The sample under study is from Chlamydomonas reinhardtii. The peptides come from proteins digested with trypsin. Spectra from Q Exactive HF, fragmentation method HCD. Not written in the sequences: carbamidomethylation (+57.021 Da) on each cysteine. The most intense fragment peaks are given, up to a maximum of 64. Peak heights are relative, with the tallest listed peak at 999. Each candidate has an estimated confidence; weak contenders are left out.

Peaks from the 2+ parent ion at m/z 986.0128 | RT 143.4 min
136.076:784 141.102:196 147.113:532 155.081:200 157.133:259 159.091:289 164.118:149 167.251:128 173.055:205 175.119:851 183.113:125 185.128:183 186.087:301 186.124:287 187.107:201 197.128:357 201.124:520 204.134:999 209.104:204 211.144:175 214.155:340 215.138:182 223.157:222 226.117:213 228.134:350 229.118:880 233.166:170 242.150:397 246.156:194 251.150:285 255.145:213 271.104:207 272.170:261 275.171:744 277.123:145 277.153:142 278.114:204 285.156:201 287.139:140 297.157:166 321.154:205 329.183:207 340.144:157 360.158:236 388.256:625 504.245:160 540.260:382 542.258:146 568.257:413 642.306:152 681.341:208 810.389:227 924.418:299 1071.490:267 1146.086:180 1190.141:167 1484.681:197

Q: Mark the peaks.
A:
- y1, 147.113
- y2-H2O, 186.124
- y2-NH3, 187.107
- a2, 201.124
- y2, 204.134
- b2, 229.118
- LAG internal, 242.150
- y3, 275.171
- GQV internal, 285.156
- MAH internal, 340.144
- b3, 360.158
- y4, 388.256
- LENF internal, 504.245
- a5, 540.260
- b5, 568.257
- b6, 681.341
- b7, 810.389
- b8, 924.418
- b9, 1071.490
- b13, 1484.681

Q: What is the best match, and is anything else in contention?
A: VEMAHLENFLDGQVLAGK
ID confidence: confident

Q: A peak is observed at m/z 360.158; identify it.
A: The ion b3 gives the peak at m/z 360.158; it corresponds to the first 3 residues (VEM), charge 1+.

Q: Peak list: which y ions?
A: y1, y2, y3 and y4.